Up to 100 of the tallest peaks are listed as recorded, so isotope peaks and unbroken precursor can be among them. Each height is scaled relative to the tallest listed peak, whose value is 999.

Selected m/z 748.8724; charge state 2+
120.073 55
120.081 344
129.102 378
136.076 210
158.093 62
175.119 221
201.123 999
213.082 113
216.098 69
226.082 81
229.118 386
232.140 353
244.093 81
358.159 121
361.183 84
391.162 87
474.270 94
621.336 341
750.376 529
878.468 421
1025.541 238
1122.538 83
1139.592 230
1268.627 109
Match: DLENFKEFIEGR (prob. 99%)
Precursor mass error: -0.3 ppm
Intensity explained: 76%
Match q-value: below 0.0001
Observed mass: 1495.730 Da
Order not shown by the fragments: D1-L2, K6-E7
Labelled peaks: 201.123 a2, 878.468 y7, 229.118 b2, 232.140 y2, 120.081 immonium F, 621.336 y5, 1025.541 y8, 1139.592 y9, 175.119 y1, 358.159 b3, 1268.627 y10, 474.270 y4, 391.162 int(ENF), 361.183 y3, 226.082 int(EN-H2O), 244.093 int(EN), 216.098 int(EN-CO), 158.093 y1-NH3

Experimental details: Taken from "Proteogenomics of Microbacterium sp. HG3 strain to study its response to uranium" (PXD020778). The sample is from Microbacterium sp. The proteins had been digested by trypsin. Acquisition was done on Q Exactive HF.